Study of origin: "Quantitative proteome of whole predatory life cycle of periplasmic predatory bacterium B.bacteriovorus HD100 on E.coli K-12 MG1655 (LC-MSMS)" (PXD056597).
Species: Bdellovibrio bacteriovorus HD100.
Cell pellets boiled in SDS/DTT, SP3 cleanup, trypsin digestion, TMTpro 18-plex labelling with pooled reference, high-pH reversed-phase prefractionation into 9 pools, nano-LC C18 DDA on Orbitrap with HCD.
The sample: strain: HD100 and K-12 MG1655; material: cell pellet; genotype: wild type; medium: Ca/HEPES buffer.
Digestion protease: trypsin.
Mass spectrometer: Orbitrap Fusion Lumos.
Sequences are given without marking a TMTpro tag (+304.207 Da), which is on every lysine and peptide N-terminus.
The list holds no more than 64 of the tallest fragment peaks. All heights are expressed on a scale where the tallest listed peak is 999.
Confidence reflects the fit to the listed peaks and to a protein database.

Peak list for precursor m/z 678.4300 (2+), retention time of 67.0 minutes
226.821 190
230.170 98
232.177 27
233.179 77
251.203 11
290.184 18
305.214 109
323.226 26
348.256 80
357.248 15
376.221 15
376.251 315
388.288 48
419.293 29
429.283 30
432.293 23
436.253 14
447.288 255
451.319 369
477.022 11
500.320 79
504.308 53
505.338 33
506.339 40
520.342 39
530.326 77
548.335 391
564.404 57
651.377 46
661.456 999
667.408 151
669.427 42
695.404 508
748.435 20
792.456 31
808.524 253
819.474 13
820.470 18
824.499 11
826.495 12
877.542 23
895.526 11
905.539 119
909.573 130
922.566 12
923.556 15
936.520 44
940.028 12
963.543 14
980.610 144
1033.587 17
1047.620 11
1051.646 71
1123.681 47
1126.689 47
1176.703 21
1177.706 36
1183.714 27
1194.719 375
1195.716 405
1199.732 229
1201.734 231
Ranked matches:
1. AATFPLK | 99%
Error: -1.1 ppm
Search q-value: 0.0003
Source protein: Cytochrome c domain-containing protein (Bd2529, Q6MK81)
Protein positions: 210-216
Measured neutral mass: 1354.845 Da
Residues whose order the peaks leave open: none
What each peak is: {"451.319": "y(1)", "564.404": "y(2)", "661.456": "y(3)", "808.524": "y(4)", "909.573": "y(5)", "980.610": "y(6)", "376.251": "b(1)", "447.288": "b(2)", "548.335": "b(3)", "695.404": "b(4)", "792.456": "b(5)", "905.539": "b(6)", "530.326": "b(3)-H2O", "348.256": "a(1)", "419.293": "a(2)", "520.342": "a(3)", "667.408": "a(4)", "877.542": "a(6)", "669.427": "precursor-H2O++", "305.214": "intact tag"}